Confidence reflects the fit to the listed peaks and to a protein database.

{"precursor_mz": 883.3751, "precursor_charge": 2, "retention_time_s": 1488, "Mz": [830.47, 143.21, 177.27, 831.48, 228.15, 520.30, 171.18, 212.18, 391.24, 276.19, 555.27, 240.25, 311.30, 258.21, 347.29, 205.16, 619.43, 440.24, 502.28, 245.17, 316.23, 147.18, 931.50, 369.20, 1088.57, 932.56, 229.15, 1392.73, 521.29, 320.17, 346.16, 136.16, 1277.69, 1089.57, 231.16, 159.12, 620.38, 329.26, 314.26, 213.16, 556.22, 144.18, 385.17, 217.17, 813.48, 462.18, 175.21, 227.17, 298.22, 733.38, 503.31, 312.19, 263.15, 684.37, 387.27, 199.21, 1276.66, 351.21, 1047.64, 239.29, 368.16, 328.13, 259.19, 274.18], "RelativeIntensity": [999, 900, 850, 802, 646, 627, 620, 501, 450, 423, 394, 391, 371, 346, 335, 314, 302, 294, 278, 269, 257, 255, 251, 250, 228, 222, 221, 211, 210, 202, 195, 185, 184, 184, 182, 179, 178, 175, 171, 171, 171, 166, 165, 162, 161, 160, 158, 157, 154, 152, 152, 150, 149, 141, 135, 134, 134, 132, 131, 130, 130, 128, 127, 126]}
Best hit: GLGFDDDDTPNVEDEK
Posterior probability: 0.99
Modifications: none | Theoretical neutral mass: 1764.7326 Da | Error: +1.7 ppm | Bonds covered: 11 of 15 | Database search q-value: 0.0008 | Neutral mass: 1764.736 Da
Matched peaks:
a2	143.21
y1	147.18
b2	171.18
b3	228.15
y2-H2O	258.21
y2	276.19
a4	347.29
y3	391.24
y4-H2O	502.28
y4	520.30
y4 isotope	521.29
y5	619.43
y6	733.38
y7-NH3	813.48
y7	830.47
y8	931.50
y11	1276.66

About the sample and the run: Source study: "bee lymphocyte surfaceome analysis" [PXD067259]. Origin (species): Apis mellifera. Sample details: material: hemocytes; extract: cell-surface tryptic shaving peptides. Digestion enzyme: trypsin. The mass spectrometer used was Orbitrap Exploris 240, with HCD as the fragmentation method. MS2 resolution: low (0.5 m/z tolerance).